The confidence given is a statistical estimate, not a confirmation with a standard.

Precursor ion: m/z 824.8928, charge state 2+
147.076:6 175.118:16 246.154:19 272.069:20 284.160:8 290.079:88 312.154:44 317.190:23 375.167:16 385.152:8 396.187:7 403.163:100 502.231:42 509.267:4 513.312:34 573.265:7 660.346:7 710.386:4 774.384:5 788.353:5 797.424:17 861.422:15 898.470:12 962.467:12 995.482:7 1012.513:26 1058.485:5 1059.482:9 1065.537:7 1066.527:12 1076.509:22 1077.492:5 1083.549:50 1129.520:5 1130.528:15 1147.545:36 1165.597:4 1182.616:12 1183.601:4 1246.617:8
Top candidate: [+27.9949]-TC[+57.0215]LVANTSNM[+15.9949]PVAAR
Probability correct: 90%
Modifications: formylation on the N-terminus, carbamidomethylation on C2 and oxidation on M10; Molecular formula: C66H113N21O24S2; Calculated monoisotopic mass: 1647.7709 Da; Precursor error: +0.1 ppm; Bonds covered: 12 of 14; Protein: V-type proton ATPase catalytic subunit A (vatA, P54647); Location: 310-324; Taxon: Dictyostelium discoideum; Observed mass: 1647.771 Da
Labelled peaks: 403.163 is b3, 290.079 is b2, 1083.549 is y11-64, 502.231 is b4, 1147.545 is y11, 513.312 is y5, 1012.513 is y10-64, 317.190 is y3, 1076.509 is y10, 272.069 is b2-18, 246.154 is y2, 797.424 is y8-64, 375.167 is a3, 175.118 is y1, 861.422 is y8, 1130.528 is y11-17, 962.467 is y9, 898.470 is y9-64, 1182.616 is y12-64, 1059.482 is y10-17, 1246.617 is y12, 385.152 is b3-18, 660.346 is y6, 573.265 is b5, 774.384 is y7, 788.353 is b7, 710.386 is y7-64

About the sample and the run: The study covers Dictyostelium discoideum and Salmonella enterica subsp. enterica serovar Typhimurium str. 14028S. Recorded for this sample: fraction: gel slice 4. Enzymatic digestion was performed using trypsin. Peptides were fragmented with HCD and the spectra were recorded on Q Exactive.